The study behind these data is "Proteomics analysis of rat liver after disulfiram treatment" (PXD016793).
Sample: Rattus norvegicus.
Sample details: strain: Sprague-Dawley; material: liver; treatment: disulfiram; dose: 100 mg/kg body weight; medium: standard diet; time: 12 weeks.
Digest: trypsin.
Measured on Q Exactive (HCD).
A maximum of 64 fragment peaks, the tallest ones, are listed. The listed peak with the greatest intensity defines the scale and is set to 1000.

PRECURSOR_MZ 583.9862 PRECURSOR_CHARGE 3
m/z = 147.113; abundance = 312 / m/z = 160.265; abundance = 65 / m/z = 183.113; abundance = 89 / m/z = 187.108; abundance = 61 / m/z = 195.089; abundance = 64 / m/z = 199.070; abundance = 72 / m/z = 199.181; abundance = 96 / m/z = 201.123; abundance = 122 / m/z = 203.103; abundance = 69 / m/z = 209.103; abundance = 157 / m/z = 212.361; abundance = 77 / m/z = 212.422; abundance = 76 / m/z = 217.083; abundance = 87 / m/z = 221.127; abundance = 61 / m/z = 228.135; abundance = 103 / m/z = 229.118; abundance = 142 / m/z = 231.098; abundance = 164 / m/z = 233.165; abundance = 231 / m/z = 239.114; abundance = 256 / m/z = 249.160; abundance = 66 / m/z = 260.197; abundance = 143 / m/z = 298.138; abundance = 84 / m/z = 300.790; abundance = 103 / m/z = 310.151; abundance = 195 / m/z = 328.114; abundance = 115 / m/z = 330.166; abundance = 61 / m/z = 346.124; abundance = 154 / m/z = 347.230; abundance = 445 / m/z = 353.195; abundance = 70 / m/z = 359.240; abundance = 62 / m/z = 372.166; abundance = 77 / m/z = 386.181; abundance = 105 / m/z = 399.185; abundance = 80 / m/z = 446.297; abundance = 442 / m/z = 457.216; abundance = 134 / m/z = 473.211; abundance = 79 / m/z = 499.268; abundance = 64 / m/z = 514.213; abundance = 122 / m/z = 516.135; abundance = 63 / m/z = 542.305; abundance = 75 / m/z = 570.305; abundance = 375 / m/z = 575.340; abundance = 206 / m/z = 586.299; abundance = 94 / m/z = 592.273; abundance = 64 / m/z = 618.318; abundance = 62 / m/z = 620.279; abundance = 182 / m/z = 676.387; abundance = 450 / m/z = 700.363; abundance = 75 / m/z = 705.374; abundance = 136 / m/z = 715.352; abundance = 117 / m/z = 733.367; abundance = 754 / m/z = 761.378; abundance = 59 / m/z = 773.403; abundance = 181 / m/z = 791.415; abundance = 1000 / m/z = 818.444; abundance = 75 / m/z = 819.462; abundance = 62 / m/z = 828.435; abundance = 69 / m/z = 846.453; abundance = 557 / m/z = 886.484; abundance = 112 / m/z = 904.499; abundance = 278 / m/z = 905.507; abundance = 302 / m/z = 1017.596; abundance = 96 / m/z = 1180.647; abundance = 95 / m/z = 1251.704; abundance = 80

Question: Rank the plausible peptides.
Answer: IFTHAYLLDTEVSIK [secure]

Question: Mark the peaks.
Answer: y1 at 147.11, int(SI-18) at 183.11, int(VS) at 187.11, int(DT-18) at 199.07, int(SI) at 201.12, int(TE-28) at 203.10, int(HA) at 209.10, int(DT) at 217.08, int(LD) at 229.12, int(TE) at 231.10, a2 at 233.17, int(TH) at 239.11, y2 at 260.20, int(THA) at 310.15, int(DTE-18) at 328.11, int(LDT) at 330.17, int(DTE) at 346.12, y3 at 347.23, int(HAY) at 372.17, int(FTH) at 386.18, y4 at 446.30, b4 at 499.27, b5 at 570.31, y5 at 575.34, y6 at 676.39, a6 at 705.37, b6-18 at 715.35, b6 at 733.37, y7-18 at 773.40, y7 at 791.42, b7-18 at 828.44, b7 at 846.45, y8-18 at 886.48, y8 at 904.50, y8 M+1 at 905.51, y10 at 1180.65

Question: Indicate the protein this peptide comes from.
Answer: Aldehyde dehydrogenase, cytosolic 1 (Aldh1a7, P13601), residues 114 to 128.

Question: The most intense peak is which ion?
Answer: The peak at m/z 791.415 is the ion y7, which here means the last 7 residues (DTEVSIK), charge 1+.

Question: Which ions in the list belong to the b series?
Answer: b4, b5, b6 and b7.

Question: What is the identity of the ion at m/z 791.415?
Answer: m/z 791.415 is labelled y7, which refers to the last 7 residues (DTEVSIK), charge 1+.